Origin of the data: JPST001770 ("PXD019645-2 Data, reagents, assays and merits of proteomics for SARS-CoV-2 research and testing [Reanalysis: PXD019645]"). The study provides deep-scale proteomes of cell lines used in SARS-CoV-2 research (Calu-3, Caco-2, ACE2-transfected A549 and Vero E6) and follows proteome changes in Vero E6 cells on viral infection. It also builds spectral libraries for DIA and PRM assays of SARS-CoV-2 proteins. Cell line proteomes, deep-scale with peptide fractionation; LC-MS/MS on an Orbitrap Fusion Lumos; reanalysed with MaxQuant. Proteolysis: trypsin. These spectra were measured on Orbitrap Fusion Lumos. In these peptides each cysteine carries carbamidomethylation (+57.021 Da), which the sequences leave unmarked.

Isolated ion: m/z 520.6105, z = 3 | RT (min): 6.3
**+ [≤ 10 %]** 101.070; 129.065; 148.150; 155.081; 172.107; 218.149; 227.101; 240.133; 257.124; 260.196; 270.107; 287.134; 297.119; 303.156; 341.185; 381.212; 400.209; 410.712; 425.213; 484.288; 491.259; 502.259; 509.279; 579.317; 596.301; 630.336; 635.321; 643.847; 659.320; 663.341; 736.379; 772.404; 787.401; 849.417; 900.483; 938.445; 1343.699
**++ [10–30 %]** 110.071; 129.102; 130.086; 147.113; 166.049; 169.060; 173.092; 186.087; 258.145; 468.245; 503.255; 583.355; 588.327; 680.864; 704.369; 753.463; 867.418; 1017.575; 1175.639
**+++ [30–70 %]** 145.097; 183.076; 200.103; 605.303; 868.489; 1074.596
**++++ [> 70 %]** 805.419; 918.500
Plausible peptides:
* AQGQTGVLTVHSYAK | 0.99
Formula: C68H110N20O22
Theoretical neutral mass: 1558.8104 Da
Mass error: -0.4 ppm
Backbone bonds with an ion: 13 of 14
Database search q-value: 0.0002
Identified fragments: {"101.070": "Q immonium", "110.071": "H immonium", "129.102": "y1-H2O", "130.086": "y1-NH3", "147.113": "y1", "172.107": "a2", "183.076": "b2-NH3", "186.087": "internal-QG", "200.103": "b2", "218.149": "y2", "240.133": "internal-TGV-H2O", "257.124": "b3", "258.145": "internal-TGV", "287.134": "internal-GQT", "303.156": "y5^2", "381.212": "y3", "425.213": "internal-TVHS", "468.245": "y4", "579.317": "y11-H2O^2", "588.327": "y11^2", "605.303": "y5", "680.864": "y13^2", "704.369": "y6", "736.379": "y14-NH3^2", "787.401": "y7-H2O", "805.419": "y7", "918.500": "y8", "1017.575": "y9", "1074.596": "y10", "1175.639": "y11", "1343.699": "y13-NH3"}